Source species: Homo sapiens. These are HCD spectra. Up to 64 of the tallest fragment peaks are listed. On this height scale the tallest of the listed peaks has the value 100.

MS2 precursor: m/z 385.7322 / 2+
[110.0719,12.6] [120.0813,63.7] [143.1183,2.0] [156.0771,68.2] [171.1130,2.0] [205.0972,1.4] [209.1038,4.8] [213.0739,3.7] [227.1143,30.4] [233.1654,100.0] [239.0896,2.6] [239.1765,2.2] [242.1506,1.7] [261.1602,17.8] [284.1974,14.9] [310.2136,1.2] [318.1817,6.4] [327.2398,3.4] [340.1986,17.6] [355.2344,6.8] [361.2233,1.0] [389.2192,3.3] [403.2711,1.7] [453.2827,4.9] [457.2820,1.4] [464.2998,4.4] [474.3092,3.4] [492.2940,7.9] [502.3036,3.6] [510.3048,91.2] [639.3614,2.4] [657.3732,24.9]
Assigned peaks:
156.0771 → y1 +H
227.1143 → y2 +A
340.1986 → y3 +L
453.2827 → y4 +I
510.3048 → y5 +G
657.3732 → y6 +F
261.1602 → b2 +LF
318.1817 → b3 +G
209.1038 → y2-H2O
233.1654 → a2
143.1183 → GI-CO internal
171.1130 → GI internal
205.0972 → FG internal
284.1974 → GIL internal
355.2344 → GILA internal
110.0719 → Imm-H
120.0813 → Imm-F
Putative peptide: LFGILAH (prob. 0.95)
Modified residues: none
Chemical formula: C38H59N9O8
Theoretical neutral mass: 769.4487 Da
Error: +1.5 ppm
Neutral mass: 769.450 Da
Residues whose order the peaks leave open: none